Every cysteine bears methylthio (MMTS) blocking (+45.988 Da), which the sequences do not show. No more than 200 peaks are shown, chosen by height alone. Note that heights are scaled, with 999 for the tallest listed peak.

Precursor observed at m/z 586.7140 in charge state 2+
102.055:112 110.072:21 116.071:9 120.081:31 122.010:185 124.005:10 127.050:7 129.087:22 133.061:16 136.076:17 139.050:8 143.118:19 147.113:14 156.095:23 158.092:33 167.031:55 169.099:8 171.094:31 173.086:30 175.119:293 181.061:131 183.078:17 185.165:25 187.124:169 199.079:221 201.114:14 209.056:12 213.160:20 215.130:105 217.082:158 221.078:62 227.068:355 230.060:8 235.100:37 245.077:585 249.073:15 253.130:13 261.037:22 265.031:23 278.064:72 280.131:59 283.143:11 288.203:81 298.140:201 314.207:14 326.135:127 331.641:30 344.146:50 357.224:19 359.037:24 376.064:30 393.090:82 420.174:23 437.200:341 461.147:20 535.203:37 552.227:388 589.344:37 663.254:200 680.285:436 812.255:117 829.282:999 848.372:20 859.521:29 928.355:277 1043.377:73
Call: EDVCQDCIR
Estimated probability: 99%
Elemental formula: C43H73N13O17S4 | Theoretical neutral mass: 1171.4130 Da | Explained intensity: 74% | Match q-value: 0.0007 | Cleavage: one end was not made by the enzyme | Stretches of unproven order: none
Peak identities: {"102.055": "a1", "158.092": "y1-NH3", "175.119": "y1", "217.082": "a2", "221.078": "internal-VC-CO", "227.068": "b2-H2O", "245.077": "b2", "249.073": "internal-VC", "265.031": "internal-DC", "278.064": "internal-CQ", "288.203": "y2", "326.135": "b3-H2O", "331.641": "y5-H2O^2", "344.146": "b3", "393.090": "internal-CQD", "420.174": "y3-NH3", "437.200": "y3", "535.203": "y4-NH3", "552.227": "y4", "663.254": "y5-NH3", "680.285": "y5", "812.255": "y6-NH3", "829.282": "y6", "928.355": "y7", "1043.377": "y8"}

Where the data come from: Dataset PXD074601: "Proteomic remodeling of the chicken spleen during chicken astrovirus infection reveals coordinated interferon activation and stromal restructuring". Organism of origin: Gallus gallus. Enzyme used for proteolysis: trypsin. Acquisition was done on Q Exactive.